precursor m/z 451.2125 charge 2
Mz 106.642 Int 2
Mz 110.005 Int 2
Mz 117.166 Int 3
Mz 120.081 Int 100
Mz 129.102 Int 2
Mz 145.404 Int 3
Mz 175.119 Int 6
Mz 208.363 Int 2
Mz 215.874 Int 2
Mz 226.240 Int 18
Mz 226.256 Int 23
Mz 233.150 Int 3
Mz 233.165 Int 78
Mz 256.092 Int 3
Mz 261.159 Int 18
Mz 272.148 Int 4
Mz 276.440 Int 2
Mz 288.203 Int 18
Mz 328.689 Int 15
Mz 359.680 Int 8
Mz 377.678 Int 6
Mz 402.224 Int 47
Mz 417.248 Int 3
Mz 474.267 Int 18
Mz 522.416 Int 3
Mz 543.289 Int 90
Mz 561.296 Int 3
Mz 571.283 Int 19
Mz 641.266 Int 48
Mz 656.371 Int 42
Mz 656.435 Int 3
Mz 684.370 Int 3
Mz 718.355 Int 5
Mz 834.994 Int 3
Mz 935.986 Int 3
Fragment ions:
175.119 y1
288.203 y2
417.248 y3
474.267 y4
641.266 y5
377.678 y6 2+
261.159 b2
543.289 y5-H3PO4
272.148 y5-H3PO4 2+
656.371 y6-H3PO4
328.689 y6-H3PO4 2+
233.165 a2
402.224 prec-H3PO4 2+
120.081 Imm-F
Best hit: FLS(+79.97)GELR
Assignment confidence: 85%
Could also be: FLS(+79.97)GEIR (prob. 15%)
The sequence fits with Ile and with Leu.
Formula: C37H61N10O14P
Calculated mass: 900.4106 Da
Precursor mass error: -0.2 ppm
Explained intensity: 81%
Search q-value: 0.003
Observed mass: 900.410 Da
Residues the ladder does not order: none

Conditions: The material is from Arabidopsis thaliana. Recorded for this sample: strain: Col-0; genotype: wild type; material: root; treatment: abscisic acid (ABA); dose: 50 µM; time: 0 min; extract: phosphopeptide enrichment (HAMMOC). Digestion enzyme: trypsin. Instrument: Q Exactive, HCD.